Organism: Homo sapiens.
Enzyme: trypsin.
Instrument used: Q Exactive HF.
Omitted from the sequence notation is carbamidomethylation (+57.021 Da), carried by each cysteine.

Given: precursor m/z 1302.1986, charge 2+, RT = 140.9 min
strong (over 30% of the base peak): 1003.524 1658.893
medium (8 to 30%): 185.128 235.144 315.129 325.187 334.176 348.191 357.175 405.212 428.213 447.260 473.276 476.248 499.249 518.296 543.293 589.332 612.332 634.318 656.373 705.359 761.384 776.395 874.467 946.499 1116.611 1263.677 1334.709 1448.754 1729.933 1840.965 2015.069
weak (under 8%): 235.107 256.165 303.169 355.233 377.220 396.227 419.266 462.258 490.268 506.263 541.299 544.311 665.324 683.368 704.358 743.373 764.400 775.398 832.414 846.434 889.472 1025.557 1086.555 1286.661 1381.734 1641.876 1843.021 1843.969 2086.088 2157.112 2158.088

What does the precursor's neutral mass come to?
Neutral mass: 2602.383 Da; formula: (m/z − 1.00728) × 2.

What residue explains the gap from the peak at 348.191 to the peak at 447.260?
The two peaks differ by 99.069; this matches valine (V), residue mass 99.068.

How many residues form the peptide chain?
Peptide length = 26 residues.

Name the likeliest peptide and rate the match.
LAYVAAGDLAPINAFIGGLAAQEVMK
Confidence: confident
Lower-ranked matches: n/a

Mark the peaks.
- y(16), 1658.893
- y(10), 1003.524
- y(17), 1729.933
- b(8), 761.384
- b(3), 348.191
- y(7), 776.395
- y(11), 1116.611
- y(12), 1263.677
- y(9), 946.499
- y(6), 705.359
- int(AYV), 334.176
- y(14), 1448.754
- b(5), 518.296
- int(AYVA), 405.212
- int(AQEV), 428.213
- y(13), 1334.709
- b(4), 447.260
- b(9), 874.467
- int(PINAFI), 656.373
- b(2), 185.128
- b(6), 589.332
- y(5), 634.318
- y(20), 2015.069
- int(PINAF), 543.293
- int(PIN), 325.187
- int(QEV), 357.175
- int(AAGD), 315.129
- y(18), 1843.021
- int(LAA), 256.165
- y(21), 2086.088
- int(APIN), 396.227
- y(16)-NH3, 1641.876
- y(4), 506.263
- b(8)-H2O, 743.373
- y(8), 889.472
- y(22), 2157.112
- a(4), 419.266
- int(AY), 235.107
- y(3), 377.220

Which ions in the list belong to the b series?
b2, b3, b4, b5, b6, b8 and b9.

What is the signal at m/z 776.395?
m/z 776.395 is labelled y(7), which refers to the last 7 residues (AAQEVMK), charge 1+.